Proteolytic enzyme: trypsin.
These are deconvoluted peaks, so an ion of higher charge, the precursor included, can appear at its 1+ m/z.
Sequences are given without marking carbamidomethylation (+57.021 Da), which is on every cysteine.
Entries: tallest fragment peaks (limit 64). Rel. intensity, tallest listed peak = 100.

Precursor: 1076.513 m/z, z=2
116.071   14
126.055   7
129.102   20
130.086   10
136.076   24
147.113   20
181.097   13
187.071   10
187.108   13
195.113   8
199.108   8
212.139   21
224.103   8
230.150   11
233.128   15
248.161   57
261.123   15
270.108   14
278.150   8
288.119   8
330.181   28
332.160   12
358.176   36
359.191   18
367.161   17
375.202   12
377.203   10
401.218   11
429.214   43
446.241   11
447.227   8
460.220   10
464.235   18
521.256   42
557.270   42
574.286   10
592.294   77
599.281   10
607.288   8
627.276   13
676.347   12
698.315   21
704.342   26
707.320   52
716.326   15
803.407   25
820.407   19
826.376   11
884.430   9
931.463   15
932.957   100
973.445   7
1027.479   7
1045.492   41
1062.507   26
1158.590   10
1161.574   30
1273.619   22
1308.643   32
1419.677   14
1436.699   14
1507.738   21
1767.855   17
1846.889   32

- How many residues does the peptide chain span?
  Its length is 20 residues.

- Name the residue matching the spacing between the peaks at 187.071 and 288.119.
  The interval measures 101.048 and matches threonine (T), residue mass 101.048.

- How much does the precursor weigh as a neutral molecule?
  Using (m/z − 1.00728) × 2, the mass is 2151.011 Da.

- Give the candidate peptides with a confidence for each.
  EGTPPYAQFVQNIDAGSETK
Estimated confidence: confident, 99%

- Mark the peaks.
  147.11 y1, 248.16 y2, 377.20 y3, 464.24 y4, 521.26 y5, 592.29 y6, 707.32 y7, 820.41 y8, 1062.51 y10, 1161.57 y11, 1308.64 y12, 1436.70 y13, 1507.74 y14, 1767.86 y16, 884.43 y16(2+), 932.96 y17(2+), 187.07 b2, 288.12 b3, 716.33 b7, 129.10 y1-H2O, 130.09 y1-NH3, 230.15 y2-H2O, 359.19 y3-H2O, 574.29 y6-H2O, 1419.68 y13-NH3, 1846.89 y17-H2O, 270.11 b3-H2O, 367.16 b4-H2O, 627.28 b6-H2O, 698.32 b7-H2O, 826.38 b8-H2O, 973.45 b9-H2O, 181.10 internal-TP-H2O, 195.11 internal-PP, 199.11 internal-TP, 233.13 internal-PY-CO, 261.12 internal-PY, 332.16 internal-PYA, 358.18 internal-PPY, 375.20 internal-QFV, 429.21 internal-PPYA, 446.24 internal-AQFV, 460.22 internal-PYAQ, 557.27 internal-PPYAQ, 607.29 internal-PYAQF, 704.34 internal-PPYAQF, 136.08 immonium Y

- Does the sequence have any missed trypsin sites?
  No, none.

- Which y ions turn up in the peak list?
  y1, y2, y3, y4, y5, y6, y7, y8, y10, y11, y12, y13, y14, y16 and y17.

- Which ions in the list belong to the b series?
  b2, b3 and b7.

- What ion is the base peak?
  m/z 932.957 corresponds to y17(2+), i.e. the last 17 residues (PPYAQFVQNIDAGSETK), charge 2+.